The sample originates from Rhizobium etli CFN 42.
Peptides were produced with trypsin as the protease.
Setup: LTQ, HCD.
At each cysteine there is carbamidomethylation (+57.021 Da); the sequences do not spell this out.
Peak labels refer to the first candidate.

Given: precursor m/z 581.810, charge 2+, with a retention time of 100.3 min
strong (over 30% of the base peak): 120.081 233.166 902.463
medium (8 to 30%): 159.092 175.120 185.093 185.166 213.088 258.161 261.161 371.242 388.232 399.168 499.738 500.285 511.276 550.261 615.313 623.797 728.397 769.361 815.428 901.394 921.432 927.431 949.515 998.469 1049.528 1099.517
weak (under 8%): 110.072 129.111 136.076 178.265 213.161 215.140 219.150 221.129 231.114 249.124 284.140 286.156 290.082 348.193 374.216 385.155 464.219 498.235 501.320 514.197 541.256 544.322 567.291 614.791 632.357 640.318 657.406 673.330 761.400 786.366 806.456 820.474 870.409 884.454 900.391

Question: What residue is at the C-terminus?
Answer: Arginine, symbol R.

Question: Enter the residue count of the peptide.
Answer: Length: 10 residues.

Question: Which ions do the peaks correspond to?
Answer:
mz,ion
120.081,F immonium
175.120,y1
233.166,a2
261.161,b2
348.193,b3
371.242,y3
500.285,y4
615.313,y5
728.397,y6
815.428,y7
884.454,y8-H2O
902.463,y8
1049.528,y9

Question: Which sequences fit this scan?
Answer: LFSSLDEPVR (confidence 99%)
Further peaks fit a co-eluting peptide: DPWVFTAGTEEHQAR, charge 3, m/z 581.94; its peaks: b2 213.088, y3 374.216, b3 399.168, b4 498.235, y4 511.276, y5 640.318, y6 769.361, y7 870.409, y8 927.431, y9 998.469, y10 1099.517